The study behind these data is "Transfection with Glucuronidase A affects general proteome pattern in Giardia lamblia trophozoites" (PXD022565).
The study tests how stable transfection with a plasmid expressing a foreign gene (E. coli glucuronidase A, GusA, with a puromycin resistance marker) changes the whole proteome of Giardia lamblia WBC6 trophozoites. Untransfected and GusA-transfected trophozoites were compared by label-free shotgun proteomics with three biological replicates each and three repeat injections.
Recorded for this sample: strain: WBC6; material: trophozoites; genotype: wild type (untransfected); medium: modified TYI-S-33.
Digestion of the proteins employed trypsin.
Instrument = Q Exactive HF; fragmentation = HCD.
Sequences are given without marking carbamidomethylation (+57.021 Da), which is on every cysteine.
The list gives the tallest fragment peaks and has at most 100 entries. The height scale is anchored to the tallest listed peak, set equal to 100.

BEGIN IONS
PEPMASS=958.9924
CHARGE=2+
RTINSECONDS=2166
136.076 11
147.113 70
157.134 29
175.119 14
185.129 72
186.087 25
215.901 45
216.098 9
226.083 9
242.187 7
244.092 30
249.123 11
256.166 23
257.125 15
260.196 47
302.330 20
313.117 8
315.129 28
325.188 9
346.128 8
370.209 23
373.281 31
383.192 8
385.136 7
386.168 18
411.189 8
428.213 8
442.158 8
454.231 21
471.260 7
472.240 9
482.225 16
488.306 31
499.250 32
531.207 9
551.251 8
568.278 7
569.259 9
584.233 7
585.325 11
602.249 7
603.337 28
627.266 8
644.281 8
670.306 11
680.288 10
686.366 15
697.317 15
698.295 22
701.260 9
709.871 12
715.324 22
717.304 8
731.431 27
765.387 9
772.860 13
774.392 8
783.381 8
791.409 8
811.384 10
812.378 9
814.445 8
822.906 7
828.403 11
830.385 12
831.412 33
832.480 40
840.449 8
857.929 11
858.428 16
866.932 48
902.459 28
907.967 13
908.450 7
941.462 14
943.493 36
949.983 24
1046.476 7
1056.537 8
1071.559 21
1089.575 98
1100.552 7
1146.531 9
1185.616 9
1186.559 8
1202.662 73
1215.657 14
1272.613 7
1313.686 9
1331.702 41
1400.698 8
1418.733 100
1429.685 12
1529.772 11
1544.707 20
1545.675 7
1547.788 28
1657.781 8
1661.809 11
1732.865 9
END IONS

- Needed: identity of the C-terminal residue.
  K = lysine.

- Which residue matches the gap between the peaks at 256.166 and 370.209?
  Subtraction gives 114.043, which matches the residue mass of asparagine (N) (114.043).

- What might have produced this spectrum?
  LAANESEIEQTKDDLLK
Probability correct: 99%

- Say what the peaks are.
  {"147.113": "y1", "260.196": "y2", "373.281": "y3", "488.306": "y4", "603.337": "y5", "731.431": "y6", "832.480": "y7", "1089.575": "y9", "1202.662": "y10", "1331.702": "y11", "1418.733": "y12", "709.871": "y12++", "1547.788": "y13", "774.392": "y13++", "1661.809": "y14", "831.412": "y14++", "1732.865": "y15", "866.932": "y15++", "902.459": "y16++", "185.129": "b2", "256.166": "b3", "370.209": "b4", "499.250": "b5", "715.324": "b7", "828.403": "b8", "1186.559": "b11", "1429.685": "b13", "1544.707": "b14", "772.860": "b14++", "1657.781": "b15", "242.187": "y2-H2O", "585.325": "y5-H2O", "1071.559": "y9-H2O", "1313.686": "y11-H2O", "1529.772": "y13-H2O", "765.387": "y13-H2O++", "822.906": "y14-NH3++", "857.929": "y15-H2O++", "858.428": "y15-NH3++", "482.225": "b5-NH3", "568.278": "b6-H2O", "569.259": "b6-NH3", "697.317": "b7-H2O", "698.295": "b7-NH3", "811.384": "b8-NH3", "157.134": "a2", "949.983": "parent-H2O++", "186.087": "internal AN", "216.098": "internal NE-CO", "226.083": "internal NE-H2O", "244.092": "internal NE", "257.125": "internal AAN", "315.129": "internal ANE", "386.168": "internal AANE", "472.240": "internal IEQT"}

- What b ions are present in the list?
  b2, b3, b4, b5, b7, b8, b11, b13, b14 and b15.

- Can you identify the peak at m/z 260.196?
  m/z 260.196 is due to y2, that is, the last 2 residues (LK), charge 1+.

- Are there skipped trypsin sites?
  1 altogether: after K12.

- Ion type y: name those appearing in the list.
  y1, y2, y3, y4, y5, y6, y7, y9, y10, y11, y12, y13, y14, y15 and y16.